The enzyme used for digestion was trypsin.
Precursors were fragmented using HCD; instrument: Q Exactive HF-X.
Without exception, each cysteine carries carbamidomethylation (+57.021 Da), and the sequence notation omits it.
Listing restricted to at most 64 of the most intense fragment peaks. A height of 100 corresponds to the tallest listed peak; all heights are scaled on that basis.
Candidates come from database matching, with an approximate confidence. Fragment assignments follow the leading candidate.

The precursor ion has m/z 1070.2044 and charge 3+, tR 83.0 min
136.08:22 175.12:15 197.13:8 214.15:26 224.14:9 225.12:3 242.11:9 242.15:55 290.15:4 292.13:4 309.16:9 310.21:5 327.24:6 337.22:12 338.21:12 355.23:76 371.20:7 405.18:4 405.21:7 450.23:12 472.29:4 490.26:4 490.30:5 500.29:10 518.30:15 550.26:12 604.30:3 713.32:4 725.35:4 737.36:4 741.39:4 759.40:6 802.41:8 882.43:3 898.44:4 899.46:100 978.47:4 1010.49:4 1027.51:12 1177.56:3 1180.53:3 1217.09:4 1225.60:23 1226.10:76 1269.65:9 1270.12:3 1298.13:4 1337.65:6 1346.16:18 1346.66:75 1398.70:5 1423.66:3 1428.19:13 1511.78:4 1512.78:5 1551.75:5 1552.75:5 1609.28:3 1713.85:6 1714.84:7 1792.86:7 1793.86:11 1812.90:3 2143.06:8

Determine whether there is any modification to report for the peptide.
Yes. Modification list: a diglycine remnant of ubiquitin on K19.

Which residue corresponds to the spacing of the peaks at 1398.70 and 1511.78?
Gap: 113.08 | Match: leucine or isoleucine (L/I) | Residue mass: 113.08

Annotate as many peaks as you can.
175.12 = y1+, 290.15 = y2+, 490.26 = y4+, 604.30 = y5+, 802.41 = y7+, 899.46 = y8+, 450.23 = y8++, 1027.51 = y9+, 1269.65 = y10+, 1398.70 = y11+, 1511.78 = y12+, 1713.85 = y14+, 1812.90 = y15+, 1225.60 = y21++, 1346.16 = y24++, 242.15 = b2+, 355.23 = b3+, 518.30 = b4+, 759.40 = b7+, 371.20 = y3-H2O+, 882.43 = y8-NH3+, 1010.49 = y9-NH3+, 898.44 = y15-NH3++, 1217.09 = y21-NH3++, 1337.65 = y24-NH3++, 224.14 = b2-H2O+, 225.12 = b2-NH3+, 337.22 = b3-H2O+, 338.21 = b3-NH3+, 500.29 = b4-H2O+, 741.39 = b7-H2O+, 1793.86 = b17-NH3+, 214.15 = a2+, 327.24 = a3+, 490.30 = a4+, 242.11 = internal-PGS, 309.16 = internal-PPN, 405.18 = internal-YPGS, 550.26 = internal-PGSPPN, 136.08 = Imm-Y, 1512.78 = y12+ iso1, 1714.84 = y14+ iso1

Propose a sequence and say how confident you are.
QLIYPGSPPNPTMVSDLEK(gg)QPPTNTVDR (high, 99%)

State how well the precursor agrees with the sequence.
Expected m/z 1070.2030; deviation +1.4 ppm.

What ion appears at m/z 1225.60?
For m/z 1225.60, the assignment is y21++: the last 21 residues (PPNPTMVSDLEKQPPTNTVDR), charge 2+.

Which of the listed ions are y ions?
y1, y2, y4, y5, y7, y8, y9, y10, y11, y12, y14, y15, y21 and y24.